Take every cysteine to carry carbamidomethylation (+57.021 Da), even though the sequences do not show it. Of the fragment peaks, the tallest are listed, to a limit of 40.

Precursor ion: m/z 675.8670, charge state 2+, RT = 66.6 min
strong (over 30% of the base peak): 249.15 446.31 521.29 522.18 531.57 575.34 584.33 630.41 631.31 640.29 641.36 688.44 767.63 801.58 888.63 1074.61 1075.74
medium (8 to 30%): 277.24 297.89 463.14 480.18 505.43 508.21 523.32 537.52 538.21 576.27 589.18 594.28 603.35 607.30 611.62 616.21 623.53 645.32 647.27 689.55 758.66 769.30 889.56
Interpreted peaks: y4 (446.31), y5 (575.34), y6 (688.44), y7 (801.58), y8 (888.63), y10 (1074.61), y11++ (594.28), b2 (277.24), b4 (463.14), b6-H2O (645.32), a2 (249.15), y5 M+1 (576.27), y6 M+1 (689.55), y8 M+1 (889.56), y10 M+1 (1075.74)
Best match: YLGESLLESLAR, 99%
Monoisotopic mass: 1349.7191 Da
Precursor error: +0.3 ppm
Intensity explained: 53%
Residues the ladder does not order: G3-E4, S9-R12

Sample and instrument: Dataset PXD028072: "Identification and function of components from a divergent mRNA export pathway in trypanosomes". The sample originates from Trypanosoma cruzi Dm28c. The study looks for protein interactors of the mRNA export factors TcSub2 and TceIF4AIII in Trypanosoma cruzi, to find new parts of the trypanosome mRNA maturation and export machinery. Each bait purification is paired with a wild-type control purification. Experimental condition: strain: Dm28c; genotype: wild type. The proteins underwent trypsin digestion. The measurements were made on LTQ Orbitrap XL ETD. The fragment scans are low resolution (about ±0.5 m/z).